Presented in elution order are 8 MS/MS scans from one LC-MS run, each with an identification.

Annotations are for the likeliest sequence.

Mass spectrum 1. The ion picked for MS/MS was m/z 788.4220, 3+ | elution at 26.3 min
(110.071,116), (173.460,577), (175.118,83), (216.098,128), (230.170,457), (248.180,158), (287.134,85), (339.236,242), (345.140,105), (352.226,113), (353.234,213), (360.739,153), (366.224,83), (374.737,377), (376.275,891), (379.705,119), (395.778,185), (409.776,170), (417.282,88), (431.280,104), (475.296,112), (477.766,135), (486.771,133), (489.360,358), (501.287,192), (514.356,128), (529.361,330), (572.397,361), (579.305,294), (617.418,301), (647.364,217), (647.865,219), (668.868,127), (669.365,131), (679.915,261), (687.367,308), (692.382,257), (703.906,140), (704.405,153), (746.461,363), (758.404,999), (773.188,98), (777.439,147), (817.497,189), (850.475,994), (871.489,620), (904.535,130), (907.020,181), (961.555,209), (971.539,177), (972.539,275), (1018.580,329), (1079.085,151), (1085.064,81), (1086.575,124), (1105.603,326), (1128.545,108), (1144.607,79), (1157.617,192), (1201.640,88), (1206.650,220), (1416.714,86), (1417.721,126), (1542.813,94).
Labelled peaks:
ion	m/z
y1 +K[TMT6plex]	376.275
y2 +I	489.360
y3 +Q	617.418
y4 +E	746.461
y5 +A	817.497
y6 +S	904.535
y7 +G	961.555
y8 +G	1018.580
y9 +S	1105.603
y10 +T	1206.650
b3 +[TMT6plex]-EAA	501.287
b4 +W	687.367
b5 +A	758.404
b6 +I	871.489
b7 +T	972.539
b8 +N	1086.575
b9 +A	1157.617
int TN	216.098
int TNA	287.134
int GSAE	345.140
tag ion	230.170
Candidates, best first:
- [TMT6plex]-EAAWAITNATSGGSAEQIK[TMT6plex] - 99%
Elemental formula: C97[13C]8H169N25[15N]2O34 | Source protein: Importin subunit alpha-5 (KPNA1, P52294) | Measured neutral mass: 2362.244 Da

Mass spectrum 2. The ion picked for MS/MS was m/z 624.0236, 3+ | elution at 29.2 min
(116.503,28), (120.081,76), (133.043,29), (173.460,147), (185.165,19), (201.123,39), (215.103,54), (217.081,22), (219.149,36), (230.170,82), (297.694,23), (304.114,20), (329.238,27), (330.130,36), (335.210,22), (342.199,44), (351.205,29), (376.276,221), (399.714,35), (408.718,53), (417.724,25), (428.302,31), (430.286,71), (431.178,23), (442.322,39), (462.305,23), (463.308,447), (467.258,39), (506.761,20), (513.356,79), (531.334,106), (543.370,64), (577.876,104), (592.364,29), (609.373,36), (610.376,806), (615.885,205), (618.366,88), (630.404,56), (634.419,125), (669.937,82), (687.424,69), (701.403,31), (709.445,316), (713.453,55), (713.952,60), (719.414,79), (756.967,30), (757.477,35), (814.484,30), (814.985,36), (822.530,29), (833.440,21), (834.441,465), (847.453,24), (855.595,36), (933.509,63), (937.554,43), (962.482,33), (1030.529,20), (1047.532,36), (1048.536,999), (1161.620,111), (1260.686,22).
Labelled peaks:
ion	m/z
y1 +K[TMT6plex]	376.276
y2 +S	463.308
y3 +F	610.376
y4 +V	709.445
y5 +I	822.530
y6 +D	937.554
b2 +[TMT6plex]-TV	430.286
b3 +T	531.334
b4 +S	618.366
b5 +T	719.414
b6 +D	834.441
b7 +V	933.509
b8 +D	1048.536
b9 +I	1161.620
b10 +V	1260.686
y3-H2O	592.364
b5-H2O	701.403
b8-H2O	1030.529
int VT	201.123
int DV	215.103
int TD	217.081
int STD	304.114
int DVD	330.130
int TDVD	431.178
Imm-F	120.081
tag ion	230.170
Candidates, best first:
- [TMT6plex]-TVTSTDVDIVFSK[TMT6plex] - 99%
Elemental formula: C78[13C]8H142N16[15N]2O27 | Source protein: Tubulin polymerization-promoting protein family member 2 (TPPP2, P59282) | Measured neutral mass: 1869.049 Da

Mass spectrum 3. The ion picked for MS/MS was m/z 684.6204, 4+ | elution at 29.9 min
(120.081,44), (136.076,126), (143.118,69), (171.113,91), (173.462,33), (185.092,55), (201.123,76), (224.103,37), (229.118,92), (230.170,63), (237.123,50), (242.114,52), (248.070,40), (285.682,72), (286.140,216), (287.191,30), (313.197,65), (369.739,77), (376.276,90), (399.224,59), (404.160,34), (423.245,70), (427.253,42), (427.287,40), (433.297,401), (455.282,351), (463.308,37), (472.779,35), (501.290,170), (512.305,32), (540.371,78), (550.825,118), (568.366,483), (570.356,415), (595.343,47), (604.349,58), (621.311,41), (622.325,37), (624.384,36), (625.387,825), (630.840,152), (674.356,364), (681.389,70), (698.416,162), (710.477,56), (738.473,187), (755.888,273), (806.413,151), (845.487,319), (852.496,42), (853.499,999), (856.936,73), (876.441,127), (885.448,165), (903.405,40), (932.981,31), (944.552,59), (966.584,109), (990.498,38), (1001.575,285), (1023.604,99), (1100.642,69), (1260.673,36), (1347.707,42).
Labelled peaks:
ion	m/z
y1 +K[TMT6plex]	376.276
y2 +G	433.297
y3 +H	570.356
y3^2+	285.682
y4 +Q	698.416
y5 +F	845.487
y5^2+	423.245
y6 +V	944.552
y6^2+	472.779
y7 +G	1001.575
y7^2+	501.290
y8 +V	1100.642
y8^2+	550.825
y9 +C[Carbamidomethyl]	1260.673
y9^2+	630.840
y10 +S	1347.707
y10^2+	674.356
y11^2+ +Y	755.888
y12^2+ +T	806.413
y13^2+ +T	856.936
y14^2+ +G	885.448
b1 +[TMT6plex]-G	287.191
b3 +PA	455.282
b4 +I	568.366
b5 +G	625.387
b6 +I	738.473
b7 +D	853.499
b8 +L	966.584
b9 +G	1023.604
y4-NH3	681.389
y9-NH3^2+	622.325
y14-H2O^2+	876.441
y15-H2O^2+	932.981
y16-H2O^2+	990.498
a3	427.287
a4	540.371
a6	710.477
int IG-CO	143.118
int IG	171.113
int ID-CO	201.123
int ID	229.118
int SC[Carbamidomethyl]	248.070
int GID	286.140
int IGID	399.224
int SC[Carbamidomethyl]VG	404.160
Imm-F	120.081
Imm-Y	136.076
tag ion	230.170
Candidates, best first:
- [TMT6plex]-GPAIGIDLGTTYSC[Carbamidomethyl]VGVFQHGK[TMT6plex] - 99%
Elemental formula: C117[13C]8H197N29[15N]2O35S | Source protein: Heat shock-related 70 kDa protein 2 (HSPA2, P54652) | Measured neutral mass: 2734.452 Da

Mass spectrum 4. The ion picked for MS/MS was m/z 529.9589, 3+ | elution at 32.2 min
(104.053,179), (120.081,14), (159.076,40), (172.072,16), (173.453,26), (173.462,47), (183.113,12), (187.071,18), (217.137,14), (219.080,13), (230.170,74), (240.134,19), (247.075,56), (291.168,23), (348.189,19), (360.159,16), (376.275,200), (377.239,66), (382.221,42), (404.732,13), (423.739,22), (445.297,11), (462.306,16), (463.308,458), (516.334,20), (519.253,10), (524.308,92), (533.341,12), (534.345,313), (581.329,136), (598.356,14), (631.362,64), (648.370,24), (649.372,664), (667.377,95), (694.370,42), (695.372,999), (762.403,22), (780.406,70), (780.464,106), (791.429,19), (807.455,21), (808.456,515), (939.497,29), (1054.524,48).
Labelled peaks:
ion	m/z
y1 +K[TMT6plex]	376.275
y2 +S	463.308
y3 +A	534.345
y4 +D	649.372
y5 +M	780.406
b1 +[TMT6plex]-F	377.239
b2 +F	524.308
b3 +G	581.329
b4 +N	695.372
b5 +L	808.456
b6 +M	939.497
b7 +D	1054.524
y2-H2O	445.297
y3-H2O	516.334
y4-H2O	631.362
y5-H2O	762.403
b5-NH3	791.429
a4	667.377
a5	780.464
int AS	159.076
int GN	172.072
int DA	187.071
int MD-CO	219.080
int MD	247.075
int LMD	360.159
Imm-M	104.053
Imm-F	120.081
tag ion	230.170
Candidates, best first:
- [TMT6plex]-FFGNLMDASK[TMT6plex] - 99%
Elemental formula: C67[13C]8H116N14[15N]2O19S | Source protein: Phosphoglucomutase-1 (PGM1, P36871) | Measured neutral mass: 1586.855 Da

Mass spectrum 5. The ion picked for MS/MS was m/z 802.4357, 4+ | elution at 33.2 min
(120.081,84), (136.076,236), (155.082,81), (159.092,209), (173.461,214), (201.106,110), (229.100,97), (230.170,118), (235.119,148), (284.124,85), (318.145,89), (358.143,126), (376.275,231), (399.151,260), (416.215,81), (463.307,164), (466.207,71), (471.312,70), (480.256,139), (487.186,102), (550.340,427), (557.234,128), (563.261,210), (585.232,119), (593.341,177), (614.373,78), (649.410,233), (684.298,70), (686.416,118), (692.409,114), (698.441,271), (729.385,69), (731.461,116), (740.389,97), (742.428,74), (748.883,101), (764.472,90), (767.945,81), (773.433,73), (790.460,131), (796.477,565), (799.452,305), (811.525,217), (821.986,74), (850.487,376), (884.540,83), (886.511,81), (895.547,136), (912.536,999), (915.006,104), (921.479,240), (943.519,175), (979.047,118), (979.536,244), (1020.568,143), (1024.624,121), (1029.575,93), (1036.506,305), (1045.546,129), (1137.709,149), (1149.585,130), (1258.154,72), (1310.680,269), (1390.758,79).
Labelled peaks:
ion	m/z
y4	480.256
y5 +L	593.341
y6 +V	692.409
y9 +GGD	921.479
y10 +D	1036.506
y11 +L	1149.585
b2 +[TMT6plex]-LQ	471.312
b4 +LN	698.441
b5 +I	811.525
b9^2+	764.472
b10^2+ +D	821.986
b11^2+ +E	886.511
b12^2+ +N	943.519
b13^2+ +A	979.047
b14^2+ +T	1029.575
b19^2+	1258.154
b14-H2O^2+	1020.568
Imm-F	120.081
tag ion	230.170
Candidates, best first:
- [TMT6plex]-LQLNIVEMK[TMT6plex]DENATLDGGDVLFTGR - 99%
Elemental formula: C134[13C]8H234N34[15N]2O45S | Source protein: N(G),N(G)-dimethylarginine dimethylaminohydrolase 1 (DDAH1, O94760) | Measured neutral mass: 3205.714 Da

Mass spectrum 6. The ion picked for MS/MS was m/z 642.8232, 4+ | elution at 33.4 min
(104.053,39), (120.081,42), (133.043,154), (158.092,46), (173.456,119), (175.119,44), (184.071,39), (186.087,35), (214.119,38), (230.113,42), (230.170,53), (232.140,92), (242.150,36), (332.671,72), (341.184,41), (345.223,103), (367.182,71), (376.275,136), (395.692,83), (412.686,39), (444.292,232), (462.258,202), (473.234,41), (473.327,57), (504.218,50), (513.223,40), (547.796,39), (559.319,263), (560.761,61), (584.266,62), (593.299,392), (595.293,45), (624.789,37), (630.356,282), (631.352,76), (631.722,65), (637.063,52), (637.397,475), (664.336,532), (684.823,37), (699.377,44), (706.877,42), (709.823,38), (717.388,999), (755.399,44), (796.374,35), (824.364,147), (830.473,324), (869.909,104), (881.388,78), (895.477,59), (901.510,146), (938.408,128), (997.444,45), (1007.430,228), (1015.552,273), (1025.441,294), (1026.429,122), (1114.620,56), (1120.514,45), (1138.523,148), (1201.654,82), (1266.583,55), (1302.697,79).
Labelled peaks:
ion	m/z
y1 +R	175.119
y2 +G	232.140
y3 +L	345.223
y4 +V	444.292
y5 +D	559.319
y6 +A	630.356
y7 +S	717.388
y8 +L	830.473
y9 +A	901.510
y10 +N	1015.552
y11 +V	1114.620
y12 +S	1201.654
y13 +T	1302.697
b2 +[TMT6plex]-TM	462.258
b3 +M	593.299
b4 +A	664.336
b5 +C[Carbamidomethyl]	824.364
b6 +G	881.388
b7 +G	938.408
b8 +S	1025.441
b9 +I	1138.523
b10 +Q	1266.583
y1-NH3	158.092
y7-H2O	699.377
y14-H2O^2+	706.877
b8-H2O	1007.430
b9-H2O	1120.514
a5	796.374
a8	997.444
int NA	186.087
int VN	214.119
int QT	230.113
int IQ	242.150
Imm-M	104.053
Imm-C(cam)	133.043
tag ion	230.170
Candidates, best first:
- [TMT6plex]-TMMAC[Carbamidomethyl]GGSIQTSVNALSADVLGR - 99%
Elemental formula: C102[13C]4H183N30[15N]O36S3 | Source protein: T-complex protein 1 subunit eta (CCT7, Q99832) | Measured neutral mass: 2567.264 Da

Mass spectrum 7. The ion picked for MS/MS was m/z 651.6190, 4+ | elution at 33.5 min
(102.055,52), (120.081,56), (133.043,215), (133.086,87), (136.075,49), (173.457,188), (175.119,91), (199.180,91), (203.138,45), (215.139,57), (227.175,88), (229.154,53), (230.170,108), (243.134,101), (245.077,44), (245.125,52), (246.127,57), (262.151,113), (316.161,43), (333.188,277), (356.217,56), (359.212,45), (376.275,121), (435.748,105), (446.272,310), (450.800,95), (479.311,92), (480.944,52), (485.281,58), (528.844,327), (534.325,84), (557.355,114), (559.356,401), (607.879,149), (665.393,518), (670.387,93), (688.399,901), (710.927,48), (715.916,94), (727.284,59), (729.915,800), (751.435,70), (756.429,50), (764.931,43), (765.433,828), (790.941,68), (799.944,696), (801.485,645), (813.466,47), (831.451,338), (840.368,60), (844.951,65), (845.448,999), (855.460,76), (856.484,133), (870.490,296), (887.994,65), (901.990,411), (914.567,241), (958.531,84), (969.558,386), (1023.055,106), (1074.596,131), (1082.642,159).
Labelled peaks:
ion	m/z
y1 +R	175.119
y2 +S	262.151
y3 +A	333.188
y4 +L	446.272
y5 +I	559.356
y6 +E	688.399
y7 +I	801.485
y8 +L	914.567
y9 +C[Carbamidomethyl]	1074.596
b1 +[TMT6plex]-E	359.212
b4^2+ +AIK[TMT6plex]	450.800
b5^2+ +G	479.311
b6^2+ +V	528.844
b7^2+ +G	557.355
b8^2+ +T	607.879
b9^2+ +D	665.393
b10^2+ +E	729.915
b11^2+ +A	765.433
b12^2+ +C[Carbamidomethyl]	845.448
b13^2+ +L	901.990
b14^2+ +I	958.531
b15^2+ +E	1023.055
y2-NH3	245.125
y3-NH3	316.161
y6-H2O	670.387
b11-H2O^2+	756.429
int LI-CO	199.180
int IE-CO	215.139
int LI	227.175
int IE	243.134
int DE	245.077
int LIE	356.217
Imm-E	102.055
Imm-C(cam)	133.043
tag ion	230.170
Candidates, best first:
- [TMT6plex]-EAIK[TMT6plex]GVGTDEAC[Carbamidomethyl]LIEILASR - 99%
Elemental formula: C107[13C]8H197N27[15N]2O36S | Source protein: Annexin A11 (ANXA11, P50995) | Measured neutral mass: 2602.447 Da

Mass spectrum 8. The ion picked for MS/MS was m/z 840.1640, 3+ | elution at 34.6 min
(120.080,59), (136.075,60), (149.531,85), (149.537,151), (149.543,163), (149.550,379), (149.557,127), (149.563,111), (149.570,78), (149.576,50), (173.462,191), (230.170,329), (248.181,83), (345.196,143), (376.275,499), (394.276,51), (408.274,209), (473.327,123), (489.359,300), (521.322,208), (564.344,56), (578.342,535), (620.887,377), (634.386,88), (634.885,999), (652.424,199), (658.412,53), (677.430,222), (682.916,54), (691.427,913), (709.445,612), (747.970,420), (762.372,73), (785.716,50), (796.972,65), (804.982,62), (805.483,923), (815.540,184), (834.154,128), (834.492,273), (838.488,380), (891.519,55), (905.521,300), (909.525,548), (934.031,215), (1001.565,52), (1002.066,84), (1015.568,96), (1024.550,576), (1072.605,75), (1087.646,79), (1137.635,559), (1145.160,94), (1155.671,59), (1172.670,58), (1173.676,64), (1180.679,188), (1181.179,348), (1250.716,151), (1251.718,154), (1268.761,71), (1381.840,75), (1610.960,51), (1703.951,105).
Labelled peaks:
ion	m/z
y1 +K[TMT6plex]	376.275
y2 +L	489.359
y3 +Y	652.424
y4 +G	709.445
y5 +E	838.488
y6 +A	909.525
y7 +D	1024.550
y8 +L	1137.635
y9 +I	1250.716
y13	1703.951
y15^2+ +LK[TMT6plex]	1087.646
b1 +[TMT6plex]-D	345.196
b3 +LK[TMT6plex]	815.540
b3^2+	408.274
b5^2+ +PE	521.322
b6 +N	1155.671
b6^2+	578.342
b7 +L	1268.761
b7^2+	634.885
b8 +I	1381.840
b8^2+	691.427
b9^2+ +L	747.970
b10^2+ +D	805.483
b12^2+ +AE	905.521
b13^2+ +G	934.031
b14^2+ +Y	1015.568
y6-H2O	891.519
b8-NH3^2+	682.916
b10-NH3^2+	796.972
p-H2O^3+	834.154
p-NH3^3+	834.492
Imm-Y	136.075
tag ion	230.170
y9 iso1	1251.718
Candidates, best first:
- [TMT6plex]-DLK[TMT6plex]PENLILDAEGYLK[TMT6plex] - 99%
Elemental formula: C107[13C]12H195N22[15N]3O33 | Source protein: cGMP-dependent protein kinase 2 (PRKG2, Q13237) | Measured neutral mass: 2517.470 Da

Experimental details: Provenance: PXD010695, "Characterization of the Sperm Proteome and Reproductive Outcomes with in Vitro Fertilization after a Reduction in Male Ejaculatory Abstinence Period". Source species: Homo sapiens. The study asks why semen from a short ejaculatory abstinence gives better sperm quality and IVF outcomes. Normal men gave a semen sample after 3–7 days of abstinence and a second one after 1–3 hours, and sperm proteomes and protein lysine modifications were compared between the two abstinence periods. Recorded for this sample: material: sperm from semen; clinical group: normal. The peptides come from proteins digested with trypsin. Note that the data were acquired on Orbitrap Fusion with HCD fragmentation.